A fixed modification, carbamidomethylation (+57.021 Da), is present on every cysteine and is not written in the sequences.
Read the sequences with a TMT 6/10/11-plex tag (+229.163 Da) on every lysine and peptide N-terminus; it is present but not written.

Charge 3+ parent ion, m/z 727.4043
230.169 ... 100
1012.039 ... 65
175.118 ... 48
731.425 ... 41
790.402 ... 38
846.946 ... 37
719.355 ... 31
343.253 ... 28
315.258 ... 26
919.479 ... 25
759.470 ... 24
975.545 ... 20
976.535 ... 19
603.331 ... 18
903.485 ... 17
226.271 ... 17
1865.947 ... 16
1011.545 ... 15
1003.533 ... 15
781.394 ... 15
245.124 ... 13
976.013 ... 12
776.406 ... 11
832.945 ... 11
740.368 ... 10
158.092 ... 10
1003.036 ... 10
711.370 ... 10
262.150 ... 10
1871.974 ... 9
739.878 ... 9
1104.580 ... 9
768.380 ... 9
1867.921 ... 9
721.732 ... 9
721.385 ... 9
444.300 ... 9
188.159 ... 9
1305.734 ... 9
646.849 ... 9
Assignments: intact tag 230.169, y(1) 175.118, y(11)^2 731.425, b(10)^2 790.402, b(11)^2 846.946, b(4) 719.355, b(1) 343.253, a(1) 315.258, y(14)^2 919.479, y(7) 759.470, y(9) 975.545, b(6)^2 603.331, b(12)^2 903.485, b(10)-H2O^2 781.394, y(2)-NH3 245.124, y(1)-NH3 158.092, b(8)^2 711.370, y(2) 262.150, b(9)^2 739.878, y(10) 1104.580, precursor-NH3^3 721.732, b(2) 444.300, b(7)^2 646.849
Best candidate: ITCDKESEGTLLLSR, very high, 99%
Mods: only the fixed ones
Molecular formula: C87[13C]8H164N22[15N]2O31S
Monoisotopic mass: 2179.1924 Da
Precursor error: -0.6 ppm
Bonds covered: 13 of 14
From protein: Tudor and KH domain-containing protein (TDRKH, Q9Y2W6)
Organism: Homo sapiens
Residues whose order the peaks leave open: C3-D4

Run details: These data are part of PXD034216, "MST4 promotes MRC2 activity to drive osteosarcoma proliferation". The sample was sourced from Homo sapiens. The sample: strain: SaOS-2; material: osteosarcoma cells; tmt mix: MST4 overexpression and empty vector control, three replicates each. For digestion, trypsin was used. Precursors were fragmented using HCD; instrument: Orbitrap Fusion.